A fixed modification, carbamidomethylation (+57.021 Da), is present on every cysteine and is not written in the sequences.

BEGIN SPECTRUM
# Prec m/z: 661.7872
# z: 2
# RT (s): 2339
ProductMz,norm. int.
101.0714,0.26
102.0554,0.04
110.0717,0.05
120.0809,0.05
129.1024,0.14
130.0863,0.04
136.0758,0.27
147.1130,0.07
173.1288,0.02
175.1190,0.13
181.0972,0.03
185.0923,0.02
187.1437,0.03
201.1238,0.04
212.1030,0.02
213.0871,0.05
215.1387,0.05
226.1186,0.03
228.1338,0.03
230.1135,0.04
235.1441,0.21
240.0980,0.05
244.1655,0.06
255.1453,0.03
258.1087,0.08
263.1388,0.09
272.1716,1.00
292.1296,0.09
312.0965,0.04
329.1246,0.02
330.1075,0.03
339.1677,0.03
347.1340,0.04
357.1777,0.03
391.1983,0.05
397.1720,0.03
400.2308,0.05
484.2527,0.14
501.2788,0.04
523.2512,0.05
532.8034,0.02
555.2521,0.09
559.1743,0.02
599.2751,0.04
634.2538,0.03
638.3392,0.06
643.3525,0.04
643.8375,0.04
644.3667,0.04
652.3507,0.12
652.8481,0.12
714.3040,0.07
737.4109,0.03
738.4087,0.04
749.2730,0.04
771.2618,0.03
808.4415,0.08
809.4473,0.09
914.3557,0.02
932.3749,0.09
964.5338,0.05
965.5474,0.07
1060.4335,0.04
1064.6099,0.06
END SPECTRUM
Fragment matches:
175.1190	y1
272.1716	y2
484.2527	y4
599.2751	y5
714.3040	y6
932.3749	y7
1060.4335	y8
263.1388	b2
391.1983	b3
255.1453	y2-NH3
914.3557	y7-H2O
235.1441	a2
185.0923	internal DP-CO
213.0871	internal DP
292.1296	internal YQ
347.1340	internal QW(diox)
101.0714	Q immonium
136.0758	Y immonium
Proposed peptides:
#1 VYQW(diox)DDPDPR, 0.90
Modified residues: dioxidation on W4; Molecular formula: C58H79N15O21; Explained intensity: 54%; Cleavages seen: 7 of 9; Source protein: Fatty acid synthase (FASN, P49327); Residues: 958-967; Precursor neutral mass: 1321.560 Da; Order taken from the database: V1-Y2, P7-D8

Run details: The sample was taken from Homo sapiens. The proteins underwent trypsin digestion. The instrument in this experiment was Q Exactive Plus; ions were fragmented by HCD.